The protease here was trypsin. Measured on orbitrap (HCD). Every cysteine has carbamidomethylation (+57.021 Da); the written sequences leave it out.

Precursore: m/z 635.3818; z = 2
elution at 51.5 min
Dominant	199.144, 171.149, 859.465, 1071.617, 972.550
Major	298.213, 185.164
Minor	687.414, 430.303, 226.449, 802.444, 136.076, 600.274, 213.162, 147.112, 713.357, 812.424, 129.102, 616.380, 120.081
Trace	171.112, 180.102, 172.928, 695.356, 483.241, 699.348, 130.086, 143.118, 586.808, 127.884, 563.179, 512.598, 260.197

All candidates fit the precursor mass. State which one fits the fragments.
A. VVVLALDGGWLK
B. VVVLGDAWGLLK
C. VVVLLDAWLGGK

Candidate B.

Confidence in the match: very strong, 99%
Assignments: 129.102: y(1)-H2O | 130.086: y(1)-NH3 | 143.118: LG-CO internal | 147.112: y(1) | 171.112: LG internal | 171.149: a(2) | 199.144: b(2) | 260.197: y(2) | 298.213: b(3) | 430.303: y(4) | 616.380: y(5) | 687.414: y(6) | 802.444: y(7) | 859.465: y(8) | 972.550: y(9) | 1071.617: y(10)